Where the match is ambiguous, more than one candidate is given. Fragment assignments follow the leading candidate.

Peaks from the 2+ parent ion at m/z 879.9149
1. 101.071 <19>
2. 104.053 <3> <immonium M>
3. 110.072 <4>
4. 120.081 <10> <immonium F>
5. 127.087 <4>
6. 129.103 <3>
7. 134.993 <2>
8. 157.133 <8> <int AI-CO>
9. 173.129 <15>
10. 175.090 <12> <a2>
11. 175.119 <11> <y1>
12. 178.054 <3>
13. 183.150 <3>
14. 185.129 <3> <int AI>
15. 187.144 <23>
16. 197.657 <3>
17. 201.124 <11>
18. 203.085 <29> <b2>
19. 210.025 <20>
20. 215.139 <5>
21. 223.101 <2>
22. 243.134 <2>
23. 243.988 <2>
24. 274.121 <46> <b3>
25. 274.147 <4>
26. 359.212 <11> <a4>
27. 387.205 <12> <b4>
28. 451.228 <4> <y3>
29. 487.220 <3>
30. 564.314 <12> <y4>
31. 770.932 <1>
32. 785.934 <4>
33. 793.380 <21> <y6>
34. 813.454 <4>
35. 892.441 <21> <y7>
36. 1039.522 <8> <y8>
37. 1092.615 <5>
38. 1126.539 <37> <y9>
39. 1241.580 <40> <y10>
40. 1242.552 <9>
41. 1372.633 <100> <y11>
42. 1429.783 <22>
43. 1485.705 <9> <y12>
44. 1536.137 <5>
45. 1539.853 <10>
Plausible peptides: {"AMAIMN[Deamidated]SFVNDIFER": "99%"}
Chemical formula: C77H119N19O24S2
Theoretical neutral mass: 1757.8117 Da
Error: +2.0 ppm
Cleavages seen: 11 of 14
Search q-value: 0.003
Protein: Histone H2B (ACA1_265860, L8H4F8)
Location: 87-101
Taxon: Acanthamoeba castellanii
Observed mass: 1757.815 Da

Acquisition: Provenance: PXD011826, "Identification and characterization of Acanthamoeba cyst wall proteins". The sample was taken from Acanthamoeba castellanii str. Neff. Recorded for this sample: strain: Neff; material: purified mature cyst walls. Proteins were cut into peptides with trypsin.